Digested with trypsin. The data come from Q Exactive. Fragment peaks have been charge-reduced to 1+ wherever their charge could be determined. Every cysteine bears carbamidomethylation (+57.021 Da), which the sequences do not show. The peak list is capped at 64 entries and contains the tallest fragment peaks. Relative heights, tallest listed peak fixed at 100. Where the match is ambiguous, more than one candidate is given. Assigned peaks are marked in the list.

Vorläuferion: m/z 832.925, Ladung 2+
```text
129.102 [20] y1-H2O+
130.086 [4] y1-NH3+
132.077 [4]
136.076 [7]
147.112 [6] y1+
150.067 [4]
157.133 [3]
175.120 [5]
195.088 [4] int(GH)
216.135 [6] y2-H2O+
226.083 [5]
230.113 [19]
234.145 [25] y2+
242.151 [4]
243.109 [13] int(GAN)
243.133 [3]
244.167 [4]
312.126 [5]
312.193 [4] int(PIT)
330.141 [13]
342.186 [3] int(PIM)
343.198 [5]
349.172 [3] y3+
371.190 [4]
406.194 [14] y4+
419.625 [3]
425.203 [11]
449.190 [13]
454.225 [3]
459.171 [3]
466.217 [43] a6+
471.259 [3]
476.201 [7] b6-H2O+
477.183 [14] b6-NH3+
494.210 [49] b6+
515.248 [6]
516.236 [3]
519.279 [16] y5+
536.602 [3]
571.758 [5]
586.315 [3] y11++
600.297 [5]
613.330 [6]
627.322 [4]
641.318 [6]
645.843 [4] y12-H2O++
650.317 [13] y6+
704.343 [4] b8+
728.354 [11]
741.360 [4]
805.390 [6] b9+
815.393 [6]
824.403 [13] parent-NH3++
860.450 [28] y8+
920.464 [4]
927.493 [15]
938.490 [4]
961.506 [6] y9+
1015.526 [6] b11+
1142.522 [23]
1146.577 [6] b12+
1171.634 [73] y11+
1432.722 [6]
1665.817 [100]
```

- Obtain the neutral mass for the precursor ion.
  With 1.00728 as the proton mass, (m/z − 1.00728) × 2 = 1663.835 Da.

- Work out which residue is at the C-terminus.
  Lysine (K)

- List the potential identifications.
  GGANGHPITPIMLGDSK
Est. probability: 0.98

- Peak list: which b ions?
  b6, b8, b9, b11 and b12.

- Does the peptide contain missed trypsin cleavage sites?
  No, none.

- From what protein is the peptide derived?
  Aminotransferase class I/classII large domain-containing protein (NEMVEDRAFT_v1g113623, A7SCT4), residues 334 to 350.

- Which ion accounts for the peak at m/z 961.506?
  The ion observed at m/z 961.506 is y9+. It represents the last 9 residues (TPIMLGDSK), charge 1+.